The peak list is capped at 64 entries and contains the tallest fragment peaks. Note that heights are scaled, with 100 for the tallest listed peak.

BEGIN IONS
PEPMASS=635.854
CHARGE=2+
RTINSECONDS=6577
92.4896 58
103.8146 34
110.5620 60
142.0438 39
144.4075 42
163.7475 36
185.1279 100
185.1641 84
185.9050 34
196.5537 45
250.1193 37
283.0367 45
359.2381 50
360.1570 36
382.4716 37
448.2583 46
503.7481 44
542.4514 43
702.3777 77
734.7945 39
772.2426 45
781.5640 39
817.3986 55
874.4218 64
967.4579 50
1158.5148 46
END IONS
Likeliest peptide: AILVGDLDDALR [90%]
Calculated mass: 1269.6929 Da | Observed mass: 1269.693 Da | Stretches of unproven order: A1-I2, L3-V4, L7-D9, A10-R12
Ion assignments: 359.2381 (y_3) | 702.3777 (y_6) | 817.3986 (y_7) | 874.4218 (y_8) | 185.1279 (b_2)

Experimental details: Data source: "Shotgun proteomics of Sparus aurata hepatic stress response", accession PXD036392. The sample under study is from Sparus aurata. The digest was prepared with trypsin. Data acquired on Q Exactive.